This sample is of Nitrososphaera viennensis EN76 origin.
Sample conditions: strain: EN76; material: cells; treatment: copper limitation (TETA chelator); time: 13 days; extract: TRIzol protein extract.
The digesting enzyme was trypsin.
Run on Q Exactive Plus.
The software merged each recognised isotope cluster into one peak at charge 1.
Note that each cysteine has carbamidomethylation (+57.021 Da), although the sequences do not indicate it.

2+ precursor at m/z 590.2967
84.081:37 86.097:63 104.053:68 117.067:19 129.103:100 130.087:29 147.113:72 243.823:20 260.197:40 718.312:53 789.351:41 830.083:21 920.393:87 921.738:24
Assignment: SREMVDAMLK
Assignment confidence: 90%
Not ruled out: none close
Modifications: none | Elemental formula: C48H86N14O16S2 | Monoisotopic mass: 1178.5788 Da | Precursor error: +0.1 ppm | Share of listed intensity explained: 88% | Bonds covered: 4 of 9 | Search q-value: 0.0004 | From protein: Putative chaperonin Hsp60/Cpn60/TCP-1 (NVIE_014730, A0A060HGG3) | Taxon: Nitrososphaera viennensis | Precursor neutral mass: 1178.579 Da | Residues the ladder does not order: S1-D6
Assigned peaks:
y1-H2O+ 129.103
b8+ 920.393
y1+ 147.113
imm(M) 104.053
imm(L/I) 86.097
b6+ 718.312
b7+ 789.351
y2+ 260.197
imm(K-NH3) 84.081
y1-NH3+ 130.087